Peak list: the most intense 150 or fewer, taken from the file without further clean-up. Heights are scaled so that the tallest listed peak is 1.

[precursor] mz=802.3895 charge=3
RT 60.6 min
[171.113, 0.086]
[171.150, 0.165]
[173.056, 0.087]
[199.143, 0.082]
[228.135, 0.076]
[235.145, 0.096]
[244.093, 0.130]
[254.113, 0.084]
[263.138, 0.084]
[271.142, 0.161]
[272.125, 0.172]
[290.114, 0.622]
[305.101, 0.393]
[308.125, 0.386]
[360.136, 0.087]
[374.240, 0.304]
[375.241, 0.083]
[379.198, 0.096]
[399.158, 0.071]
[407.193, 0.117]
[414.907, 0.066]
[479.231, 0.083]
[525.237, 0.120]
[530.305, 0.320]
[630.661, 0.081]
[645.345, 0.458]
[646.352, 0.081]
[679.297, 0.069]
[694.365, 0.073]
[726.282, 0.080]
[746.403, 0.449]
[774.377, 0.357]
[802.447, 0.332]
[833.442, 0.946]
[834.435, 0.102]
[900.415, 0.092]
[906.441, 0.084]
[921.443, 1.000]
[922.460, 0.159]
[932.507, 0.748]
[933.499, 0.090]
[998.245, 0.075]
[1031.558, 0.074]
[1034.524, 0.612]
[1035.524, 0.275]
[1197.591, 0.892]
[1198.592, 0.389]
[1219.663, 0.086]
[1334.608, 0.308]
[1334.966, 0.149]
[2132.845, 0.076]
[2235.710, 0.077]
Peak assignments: 173.056: b2, 228.135: int(GVA), 244.093: int(DGA), 254.113: b3-H2O, 271.142: int(GVN), 272.125: b3, 374.240: y4, 375.241: y4 M+1, 525.237: b6-NH3, 645.345: y7, 646.352: y7 M+1, 746.403: y8, 833.442: y9, 900.415: b9, 932.507: y10, 1031.558: y11
Matches:
#1 DGVNGVAWTEEDTVVSTGVDGAVK, 90%
Calculated mass: 2404.1394 Da
Mass error: +3.0 ppm
Stretches of unproven order: D1-G2, N4-T9, E10-T13, G18-D20, G21-K24

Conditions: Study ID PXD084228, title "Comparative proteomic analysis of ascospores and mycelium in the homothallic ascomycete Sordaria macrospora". The biological material was derived from Sordaria macrospora. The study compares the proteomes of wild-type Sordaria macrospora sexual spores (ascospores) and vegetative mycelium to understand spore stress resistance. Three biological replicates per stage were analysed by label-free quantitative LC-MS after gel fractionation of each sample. Sample conditions: genotype: wild type; medium: SWG medium. Protease for the digest: trypsin. Mass spectrometer Q Exactive HF, fragmentation HCD.